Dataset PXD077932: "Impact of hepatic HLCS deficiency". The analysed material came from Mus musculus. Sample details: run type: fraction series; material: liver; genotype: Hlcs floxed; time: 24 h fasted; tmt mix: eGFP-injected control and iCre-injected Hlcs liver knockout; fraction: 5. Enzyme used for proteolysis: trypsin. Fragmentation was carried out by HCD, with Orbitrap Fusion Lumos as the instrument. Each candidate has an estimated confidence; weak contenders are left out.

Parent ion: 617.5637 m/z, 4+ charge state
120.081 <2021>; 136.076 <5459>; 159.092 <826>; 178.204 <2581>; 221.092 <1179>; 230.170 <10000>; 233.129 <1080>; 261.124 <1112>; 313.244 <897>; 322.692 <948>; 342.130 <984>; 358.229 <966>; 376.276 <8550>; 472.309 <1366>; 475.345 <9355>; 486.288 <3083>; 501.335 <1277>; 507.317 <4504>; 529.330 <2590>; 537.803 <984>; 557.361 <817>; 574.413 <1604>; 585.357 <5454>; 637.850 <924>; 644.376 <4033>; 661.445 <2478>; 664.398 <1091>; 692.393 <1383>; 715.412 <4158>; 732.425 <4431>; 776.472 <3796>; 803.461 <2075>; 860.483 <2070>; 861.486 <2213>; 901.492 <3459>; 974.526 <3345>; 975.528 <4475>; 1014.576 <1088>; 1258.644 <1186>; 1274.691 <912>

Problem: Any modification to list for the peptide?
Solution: Yes, specifically a TMT 6/10/11-plex tag on K4, carbamidomethylation on C8 and a TMT 6/10/11-plex tag on K16.

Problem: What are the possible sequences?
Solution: {"YGNK[TMT6plex]PEDC[Carbamidomethyl]PYLWAHMK[TMT6plex]": "very strong"}

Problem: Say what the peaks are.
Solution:
376.276,y1 +K[TMT6plex]
507.317,y2 +M
644.376,y3 +H
322.692,y3++
715.412,y4 +A
901.492,y5 +W
1014.576,y6 +L
1274.691,y8 +PY
637.850,y8++
221.092,b2 +YG
692.393,b4 +NK[TMT6plex]
664.398,a4
342.130,internal-PED
529.330,internal-GNK[TMT6plex]
136.076,imm Y
159.092,imm W
230.170,intact tag

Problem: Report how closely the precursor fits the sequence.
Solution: The computed m/z is 617.5630; the error is therefore +1.1 ppm.

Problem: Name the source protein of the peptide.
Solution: Glycogen debranching enzyme (Agl, F8VPN4), residues 495 to 510.

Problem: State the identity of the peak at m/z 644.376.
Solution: Assignment for m/z 644.376: y3, i.e. the last 3 residues (HMK), charge 1+.